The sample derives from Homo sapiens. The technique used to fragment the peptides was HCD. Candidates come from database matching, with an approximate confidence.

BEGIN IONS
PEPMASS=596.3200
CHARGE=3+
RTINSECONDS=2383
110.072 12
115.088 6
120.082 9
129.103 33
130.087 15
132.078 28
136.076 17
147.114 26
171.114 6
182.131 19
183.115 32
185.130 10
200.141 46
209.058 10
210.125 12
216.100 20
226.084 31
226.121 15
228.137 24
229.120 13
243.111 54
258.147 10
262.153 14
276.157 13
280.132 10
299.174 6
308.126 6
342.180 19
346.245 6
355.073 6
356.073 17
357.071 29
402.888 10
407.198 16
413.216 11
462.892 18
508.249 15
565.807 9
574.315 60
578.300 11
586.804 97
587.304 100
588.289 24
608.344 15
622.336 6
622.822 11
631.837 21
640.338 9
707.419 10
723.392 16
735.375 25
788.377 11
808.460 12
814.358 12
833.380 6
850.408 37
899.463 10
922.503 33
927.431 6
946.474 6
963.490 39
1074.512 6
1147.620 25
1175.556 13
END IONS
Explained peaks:
587.304	y10-NH3++
586.804	y10-H2O++
963.490	y8
850.408	y7
129.103	a1
147.114	y1
735.375	y6
407.198	y3
130.087	y1-NH3
508.249	y4
276.157	y2
258.147	y2-H2O
833.380	y7-NH3
Hits: {"(carb)-INGLRQVLDNLTMEK": "90%"}
Modifications: carbamylation on the N-terminus
Chemical formula: C75H131N23O25S
Calculated mass: 1785.9407 Da
Error: -1.4 ppm
Intensity explained: 34%
Bond coverage: 7 of 14
From protein: Keratin, type I cytoskeletal 9 (KRT9, P35527)
Neutral mass: 1785.938 Da